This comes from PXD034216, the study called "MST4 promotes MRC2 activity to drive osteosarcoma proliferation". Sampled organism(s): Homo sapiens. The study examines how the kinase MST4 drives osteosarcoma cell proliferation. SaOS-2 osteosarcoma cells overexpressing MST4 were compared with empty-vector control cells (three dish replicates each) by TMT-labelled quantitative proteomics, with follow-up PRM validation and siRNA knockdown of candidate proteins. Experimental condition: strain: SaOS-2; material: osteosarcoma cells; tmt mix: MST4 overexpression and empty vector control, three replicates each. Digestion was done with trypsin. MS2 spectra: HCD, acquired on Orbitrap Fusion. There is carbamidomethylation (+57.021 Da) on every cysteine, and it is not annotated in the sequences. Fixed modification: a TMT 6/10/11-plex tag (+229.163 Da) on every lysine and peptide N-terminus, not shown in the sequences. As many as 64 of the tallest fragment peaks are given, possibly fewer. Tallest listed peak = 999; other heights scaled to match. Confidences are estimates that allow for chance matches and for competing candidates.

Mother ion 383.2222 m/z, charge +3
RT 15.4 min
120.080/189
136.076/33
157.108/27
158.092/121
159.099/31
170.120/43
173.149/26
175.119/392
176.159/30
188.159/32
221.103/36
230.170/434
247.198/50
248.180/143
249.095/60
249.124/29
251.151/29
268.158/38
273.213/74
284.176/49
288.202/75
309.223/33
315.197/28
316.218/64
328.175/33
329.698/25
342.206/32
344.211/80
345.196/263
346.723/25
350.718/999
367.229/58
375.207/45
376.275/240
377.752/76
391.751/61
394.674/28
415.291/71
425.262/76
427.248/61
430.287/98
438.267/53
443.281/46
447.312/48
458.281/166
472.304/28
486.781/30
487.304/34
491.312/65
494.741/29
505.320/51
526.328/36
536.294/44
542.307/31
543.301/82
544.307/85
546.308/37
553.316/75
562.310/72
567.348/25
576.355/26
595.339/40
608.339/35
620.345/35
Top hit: DLHQHLR
Assignment confidence: confident
Mods: only the fixed ones; Theoretical neutral mass: 1146.6461 Da; Backbone bonds with an ion: 6 of 6; Organism: Homo sapiens; Precursor neutral mass: 1146.645 Da
Matched peaks: y1-H2O (157.108) | y1-NH3 (158.092) | y1 (175.119) | tag ion (230.170) | y2 (288.202) | b1 (345.196) | y3 (425.262) | a2 (430.287) | b2 (458.281) | y4-NH3 (536.294) | y4 (553.316) | a3 (567.348) | b3 (595.339)